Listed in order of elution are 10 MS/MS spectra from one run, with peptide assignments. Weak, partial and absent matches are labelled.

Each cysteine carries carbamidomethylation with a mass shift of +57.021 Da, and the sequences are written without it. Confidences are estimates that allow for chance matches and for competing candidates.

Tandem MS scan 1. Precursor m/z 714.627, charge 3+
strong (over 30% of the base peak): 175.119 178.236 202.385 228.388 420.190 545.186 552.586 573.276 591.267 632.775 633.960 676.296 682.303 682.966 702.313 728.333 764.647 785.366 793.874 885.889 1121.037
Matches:
1. GSEDS[Phospho]PPKHSSNHESHSSR: 0.85
Theoretical neutral mass: 2140.8560 Da
Measured neutral mass: 2140.859 Da
Order not shown by the fragments: G1-S5, P6-K8, H9-N12, S15-S18
Fragment matches: 793.874 is y14^2 | 573.276 is y5 | 420.190 is y7^2 | 702.313 is y6 | 632.775 is y11^2 | 785.366 is y14-NH3^2 | 885.889 is y16-H3PO4^2 | 175.119 is y1

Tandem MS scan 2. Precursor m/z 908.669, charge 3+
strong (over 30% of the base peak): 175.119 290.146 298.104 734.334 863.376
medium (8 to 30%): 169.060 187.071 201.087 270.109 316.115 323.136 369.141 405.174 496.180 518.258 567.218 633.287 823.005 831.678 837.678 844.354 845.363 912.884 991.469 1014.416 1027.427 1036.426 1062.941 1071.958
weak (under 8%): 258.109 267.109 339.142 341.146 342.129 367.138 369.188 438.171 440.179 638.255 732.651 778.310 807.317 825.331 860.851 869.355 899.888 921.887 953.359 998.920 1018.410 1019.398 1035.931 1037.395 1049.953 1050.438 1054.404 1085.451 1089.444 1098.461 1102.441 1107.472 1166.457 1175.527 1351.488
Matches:
1. EGEAAGGDHETES[Phospho]TS[Phospho]DKETDIDDR: 0.45
2. EGEAAGGDHETEST[Phospho]S[Phospho]DKETDIDDR: 0.35
3. EGEAAGGDHETES[Phospho]T[Phospho]SDKETDIDDR: 0.10
4. EGEAAGGDHET[Phospho]ESTS[Phospho]DKETDIDDR: 0.05
Same sequence; the site is what is uncertain.
Measured neutral mass: 2722.985 Da
Fragment matches under the best match: 290.146 is y2 | 175.119 is y1 | 734.334 is y6 | 298.104 is b3-H2O | 863.376 is y7 | 518.258 is y4 | 369.141 is b4-H2O | 316.115 is b3 | 187.071 is b2 | 991.469 is y8 | 169.060 is b2-H2O | 633.287 is y5 | 201.087 is EA internal | 405.174 is y3 | 845.363 is y7-H2O | 258.109 is GEA internal | 440.179 is b5-H2O | 267.109 is HE internal | 367.138 is GGDH internal | 1054.404 is b11 | 953.359 is b10 | 1175.527 is y10-H3PO4

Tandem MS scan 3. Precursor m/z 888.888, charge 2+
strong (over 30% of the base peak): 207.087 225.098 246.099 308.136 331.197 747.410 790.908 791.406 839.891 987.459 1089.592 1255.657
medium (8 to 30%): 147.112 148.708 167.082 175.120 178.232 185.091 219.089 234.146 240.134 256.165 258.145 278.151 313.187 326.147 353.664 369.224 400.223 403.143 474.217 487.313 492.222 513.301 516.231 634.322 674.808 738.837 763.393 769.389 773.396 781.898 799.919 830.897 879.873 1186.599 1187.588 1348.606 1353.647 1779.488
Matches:
1. HSTPS[Phospho]PTKYSLS[Phospho]PSK: 0.98
Theoretical neutral mass: 1775.7532 Da
Measured neutral mass: 1775.761 Da
Order not shown by the fragments: H1-S2, P4-S5, P6-S12
Fragment matches: 839.891 is precursor-H3PO4^2 | 225.098 is b2 | 308.136 is b3-H2O | 331.197 is y3 | 1089.592 is y10-H3PO4 | 207.087 is b2-H2O | 492.222 is b5-H3PO4 | 1187.588 is y10 | 326.147 is b3 | 1353.647 is y12-H3PO4 | 763.393 is y7-H3PO4 | 1348.606 is b12-H3PO4 | 147.112 is y1 | 313.187 is y3-H2O | 400.223 is y4-H3PO4 | 879.873 is precursor-H2O^2 | 674.808 is b12-H3PO4^2 | 234.146 is y2 | 167.082 is PS-H2O internal | 513.301 is y5-H3PO4 | 185.091 is PS internal

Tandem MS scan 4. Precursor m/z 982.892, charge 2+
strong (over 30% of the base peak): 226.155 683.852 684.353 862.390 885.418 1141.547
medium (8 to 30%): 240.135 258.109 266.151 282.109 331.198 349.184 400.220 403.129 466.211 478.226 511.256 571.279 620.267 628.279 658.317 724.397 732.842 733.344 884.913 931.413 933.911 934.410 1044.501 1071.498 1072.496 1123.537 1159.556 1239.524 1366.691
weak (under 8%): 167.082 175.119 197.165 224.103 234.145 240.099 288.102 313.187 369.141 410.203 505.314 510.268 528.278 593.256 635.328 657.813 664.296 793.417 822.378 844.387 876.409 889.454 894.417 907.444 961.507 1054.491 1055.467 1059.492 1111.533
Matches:
1. SMS[Phospho]DPKPLS[Phospho]PTADESSR: 0.50
2. S[Phospho]MSDPKPLS[Phospho]PTADESSR: 0.50
Same sequence; the site is what is uncertain.
Measured neutral mass: 1963.769 Da
Fragment matches under the best match: 1141.547 is y11-H3PO4 | 226.155 is PK internal | 862.390 is y8 | 684.353 is y13-H3PO4^2 iso1 | 683.852 is y13-H3PO4^2 | 733.344 is y13^2 iso1 | 478.226 is y4 | 466.211 is y9-H3PO4^2 | 732.842 is y13^2 | 571.279 is y11-H3PO4^2 | 931.413 is y9-H3PO4 | 934.410 is precursor-H3PO4^2 iso1 | 1239.524 is y11 | 620.267 is y11^2 | 1044.501 is y10-H3PO4 | 403.129 is b4-H3PO4 | 349.184 is y3 | 933.911 is precursor-H3PO4^2 | 628.279 is b6-H3PO4 | 1366.691 is y13-H3PO4 | 593.256 is y5 | 664.296 is y6 | 635.328 is y12-H3PO4^2 | 288.102 is b3-H3PO4 | 844.387 is y8-H2O | 175.119 is y1

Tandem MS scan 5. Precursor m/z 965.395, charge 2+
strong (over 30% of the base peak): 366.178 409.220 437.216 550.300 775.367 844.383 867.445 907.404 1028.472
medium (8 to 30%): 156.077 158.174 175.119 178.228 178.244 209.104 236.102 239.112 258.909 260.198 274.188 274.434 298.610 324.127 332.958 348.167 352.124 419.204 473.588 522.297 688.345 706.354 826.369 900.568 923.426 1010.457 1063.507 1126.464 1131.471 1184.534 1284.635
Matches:
1. LDHALSS[Phospho]PSS[Phospho]PCEEIK: 0.65
2. LDHALS[Phospho]SPSS[Phospho]PCEEIK: 0.15
Same sequence; the site is what is uncertain.
Measured neutral mass: 1928.775 Da
Fragment matches under the best match: 366.178 is b3 | 437.216 is b4 | 550.300 is b5 | 775.367 is y6 | 409.220 is a4 | 844.383 is y7-H3PO4 | 1028.472 is y9-H3PO4 | 419.204 is b4-H2O | 209.104 is HA internal | 348.167 is b3-H2O | 260.198 is y2 | 706.354 is b7-H3PO4

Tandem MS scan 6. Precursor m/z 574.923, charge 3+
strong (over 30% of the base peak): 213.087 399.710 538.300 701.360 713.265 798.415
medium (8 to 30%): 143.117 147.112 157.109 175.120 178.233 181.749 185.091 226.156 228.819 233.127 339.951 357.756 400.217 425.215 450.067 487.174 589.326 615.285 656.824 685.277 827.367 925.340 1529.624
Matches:
1. YRS[Phospho]PEPDPYLSYR: 0.98
Theoretical neutral mass: 1721.7451 Da
Measured neutral mass: 1721.747 Da
Order not shown by the fragments: Y1-S3, P4-E5, P6-D7, S11-Y12
Fragment matches: 798.415 is y6 | 538.300 is y4 | 213.087 is PD internal | 713.265 is b5 | 701.360 is y5 | 399.710 is y6^2 | 175.120 is y1 | 425.215 is y3 | 615.285 is b5-H3PO4 | 925.340 is b7 | 487.174 is b3 | 185.091 is PD-CO internal | 827.367 is b7-H3PO4 | 157.109 is y1-H2O

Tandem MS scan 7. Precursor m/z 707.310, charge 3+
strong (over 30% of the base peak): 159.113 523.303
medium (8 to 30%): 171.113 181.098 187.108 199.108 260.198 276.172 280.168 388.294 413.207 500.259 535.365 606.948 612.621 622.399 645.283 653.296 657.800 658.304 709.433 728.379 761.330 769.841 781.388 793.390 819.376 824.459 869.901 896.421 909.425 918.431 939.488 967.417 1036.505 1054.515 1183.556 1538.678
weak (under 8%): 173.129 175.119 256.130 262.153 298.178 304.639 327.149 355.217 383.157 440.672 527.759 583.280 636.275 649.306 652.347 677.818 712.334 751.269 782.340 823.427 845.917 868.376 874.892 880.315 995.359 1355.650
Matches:
1. SVPTVDS[Phospho]GNEDDDSSFKIK: 0.99
Theoretical neutral mass: 2118.8994 Da
Measured neutral mass: 2118.908 Da
Order not shown by the fragments: S1-V2, P3-T4, V5-S7, I18-K19
Fragment matches: 159.113 is a2 | 709.433 is y6 | 918.431 is y17-H3PO4^2 | 939.488 is y8 | 1054.515 is y9 | 769.841 is y14-H3PO4^2 | 199.108 is PT internal | 824.459 is y7 | 645.283 is y17^3 | 819.376 is y15-H3PO4^2 | 260.198 is y2 | 187.108 is b2 | 171.113 is PT-CO internal | 869.901 is y16-H3PO4^2 | 622.399 is y5 | 1538.678 is y14-H3PO4 | 413.207 is PTVD internal | 181.098 is PT-H2O internal | 388.294 is y3 | 967.417 is y17^2 | 280.168 is VPT-H2O internal | 1183.556 is y10 | 535.365 is y4 | 276.172 is FK internal | 1036.505 is y9-H2O | 868.376 is y15^2 | 712.334 is y13-H3PO4^2 | 677.818 is y12^2 | 649.306 is y11^2 | 298.178 is VPT internal | 583.280 is y10-H2O^2 | 527.759 is y9^2 | 355.217 is y6^2

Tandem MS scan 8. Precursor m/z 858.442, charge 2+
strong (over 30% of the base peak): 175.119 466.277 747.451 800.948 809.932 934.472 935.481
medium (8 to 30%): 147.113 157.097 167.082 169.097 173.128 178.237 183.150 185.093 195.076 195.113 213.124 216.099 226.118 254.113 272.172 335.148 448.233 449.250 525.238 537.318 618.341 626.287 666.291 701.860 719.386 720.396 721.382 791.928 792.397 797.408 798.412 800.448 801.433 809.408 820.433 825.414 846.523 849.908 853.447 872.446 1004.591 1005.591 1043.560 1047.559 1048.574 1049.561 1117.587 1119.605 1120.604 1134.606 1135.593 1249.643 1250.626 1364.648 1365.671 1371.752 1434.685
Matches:
1. KTSS[Phospho]LDSAVPIAPPPR: 0.40
2. KTS[Phospho]SLDSAVPIAPPPR: 0.40
3. KT[Phospho]SSLDSAVPIAPPPR: 0.15
Same sequence; the site is what is uncertain.
Measured neutral mass: 1714.869 Da
Fragment matches under the best match: 747.451 is y7 | 466.277 is y4 | 175.119 is y1 | 1120.604 is y11 iso1 | 1119.605 is y11 | 449.250 is y4-NH3 | 1004.591 is y10 | 272.172 is y2 | 846.523 is y8 | 537.318 is y5 | 213.124 is b2-NH3 | 525.238 is b10-NH3^2

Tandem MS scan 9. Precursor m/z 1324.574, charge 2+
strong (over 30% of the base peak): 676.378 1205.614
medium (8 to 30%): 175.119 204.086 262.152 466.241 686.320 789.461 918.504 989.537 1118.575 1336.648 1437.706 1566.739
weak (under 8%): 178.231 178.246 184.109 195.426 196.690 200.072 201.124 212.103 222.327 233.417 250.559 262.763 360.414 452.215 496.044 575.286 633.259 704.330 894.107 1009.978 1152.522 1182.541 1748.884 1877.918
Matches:
1. LSYAS[Phospho]AES[Phospho]LETMSEAELPLGFSR: 0.80
2. LS[Phospho]YASAES[Phospho]LETMSEAELPLGFSR: 0.20
Same sequence; the site is what is uncertain.
Measured neutral mass: 2647.133 Da
Fragment matches under the best match: 676.378 is y6 | 1205.614 is y11 | 789.461 is y7 | 1437.706 is y13 | 989.537 is y9 | 1336.648 is y12 | 1566.739 is y14 | 918.504 is y8 | 1118.575 is y10 | 466.241 is y4 | 175.119 is y1 | 262.152 is y2 | 1877.918 is y17-H3PO4 | 201.124 is b2 | 575.286 is b6-H3PO4 | 704.330 is b7-H3PO4

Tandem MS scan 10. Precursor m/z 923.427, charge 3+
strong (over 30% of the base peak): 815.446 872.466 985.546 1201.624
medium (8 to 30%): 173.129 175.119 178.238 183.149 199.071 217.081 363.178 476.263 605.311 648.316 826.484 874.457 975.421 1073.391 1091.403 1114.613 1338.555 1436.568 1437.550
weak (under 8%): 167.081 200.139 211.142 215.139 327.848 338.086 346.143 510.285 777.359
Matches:
1. KGS[Phospho]LS[Phospho]IEDTFESISELGPLELMGR: 0.95
Theoretical neutral mass: 2767.2428 Da
Measured neutral mass: 2767.259 Da
Order not shown by the fragments: K1-T9, F10-I13, P18-L19, M22-G23
Fragment matches: 872.466 is y8 | 815.446 is y7 | 985.546 is y9 | 1201.624 is y11 | 476.263 is y4 | 1073.391 is b9-H2O | 605.311 is y5 | 183.149 is PL-CO internal | 1114.613 is y10 | 217.081 is DT internal | 648.316 is b6-H3PO4 | 1091.403 is b9 | 1437.550 is b12-NH3 | 363.178 is y3 | 199.071 is DT-H2O internal | 175.119 is y1 | 777.359 is b7-H3PO4 | 211.142 is PL internal

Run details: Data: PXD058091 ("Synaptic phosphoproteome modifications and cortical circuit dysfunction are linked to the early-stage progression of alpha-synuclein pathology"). Sample: Mus musculus. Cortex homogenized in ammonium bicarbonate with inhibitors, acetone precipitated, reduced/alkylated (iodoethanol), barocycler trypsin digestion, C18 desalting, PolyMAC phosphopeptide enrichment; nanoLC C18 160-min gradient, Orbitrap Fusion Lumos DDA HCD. Conditions of this sample: strain: C57; material: sensorimotor cortex homogenate; treatment: monomeric alpha-synuclein (control); time: 3 months post-injection; extract: phosphopeptide enrichment (PolyMAC). Proteins were subjected to digestion with trypsin. Mass spectrometer: Orbitrap Fusion Lumos. Fragmentation method: HCD.